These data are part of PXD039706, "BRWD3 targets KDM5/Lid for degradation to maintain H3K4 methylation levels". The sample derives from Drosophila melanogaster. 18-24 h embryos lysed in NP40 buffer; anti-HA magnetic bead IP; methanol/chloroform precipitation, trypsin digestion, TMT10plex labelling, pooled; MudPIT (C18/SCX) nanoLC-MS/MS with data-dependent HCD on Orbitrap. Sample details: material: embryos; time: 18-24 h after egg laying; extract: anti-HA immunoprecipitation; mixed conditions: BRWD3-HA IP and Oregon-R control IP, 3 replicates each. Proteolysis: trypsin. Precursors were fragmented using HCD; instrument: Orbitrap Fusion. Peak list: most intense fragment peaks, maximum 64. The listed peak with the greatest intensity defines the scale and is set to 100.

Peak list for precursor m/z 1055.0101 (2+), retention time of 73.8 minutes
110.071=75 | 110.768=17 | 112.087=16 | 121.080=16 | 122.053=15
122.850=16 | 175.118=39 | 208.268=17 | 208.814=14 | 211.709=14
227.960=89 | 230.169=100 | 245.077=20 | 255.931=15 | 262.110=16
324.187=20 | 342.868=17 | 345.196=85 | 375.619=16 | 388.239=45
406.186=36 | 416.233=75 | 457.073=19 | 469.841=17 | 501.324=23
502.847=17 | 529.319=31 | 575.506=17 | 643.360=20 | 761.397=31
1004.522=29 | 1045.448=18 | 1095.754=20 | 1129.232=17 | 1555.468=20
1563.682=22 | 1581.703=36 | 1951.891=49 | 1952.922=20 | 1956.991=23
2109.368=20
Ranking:
- (tmt)-DAINTSC(cam)DIELLEAC(cam)R | 90%
PTMs: a TMT 6/10/11-plex tag on the N-terminus, carbamidomethylation on C7 and carbamidomethylation on C15
Elemental formula: C83[13C]4H146N23[15N]O32S2
Theoretical neutral mass: 2108.0081 Da
Precursor error: -1.2 ppm
Backbone bonds with an ion: 7 of 15
Protein match: Myosin heavy chain 95F (jar, Q01989)
Organism: Drosophila melanogaster
Precursor neutral mass: 2108.006 Da
Marked peaks: R-NH3 immonium 112.09, y1 175.12, tag ion 230.17, b1 345.20, a2 388.24, y3 406.19, b2 416.23, a3 501.32, b3 529.32, b4 643.36, y6 761.40, y13-NH3 1563.68